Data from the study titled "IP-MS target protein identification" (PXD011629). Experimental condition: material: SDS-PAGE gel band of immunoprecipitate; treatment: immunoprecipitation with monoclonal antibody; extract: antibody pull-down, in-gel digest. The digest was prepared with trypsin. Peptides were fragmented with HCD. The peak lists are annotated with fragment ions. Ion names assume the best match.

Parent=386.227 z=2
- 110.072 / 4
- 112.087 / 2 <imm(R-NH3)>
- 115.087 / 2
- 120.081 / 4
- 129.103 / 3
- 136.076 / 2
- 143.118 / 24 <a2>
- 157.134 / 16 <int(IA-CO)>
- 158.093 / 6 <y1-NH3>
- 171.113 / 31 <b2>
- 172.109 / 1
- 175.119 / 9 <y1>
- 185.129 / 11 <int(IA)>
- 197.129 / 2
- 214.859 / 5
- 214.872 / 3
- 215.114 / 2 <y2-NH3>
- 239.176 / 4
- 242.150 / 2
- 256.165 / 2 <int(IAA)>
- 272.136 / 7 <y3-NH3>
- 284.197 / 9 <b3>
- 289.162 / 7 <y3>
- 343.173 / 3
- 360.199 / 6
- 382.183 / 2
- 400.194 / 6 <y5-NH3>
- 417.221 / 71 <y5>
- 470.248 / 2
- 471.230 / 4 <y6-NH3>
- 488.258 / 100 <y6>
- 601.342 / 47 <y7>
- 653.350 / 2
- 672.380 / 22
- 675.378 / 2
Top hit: GLIAAGGGR
Match confidence: 0.75
Not ruled out: GLIAGAGGR, 0.20
These differ by one swap of neighbours.
Observed mass: 770.439 Da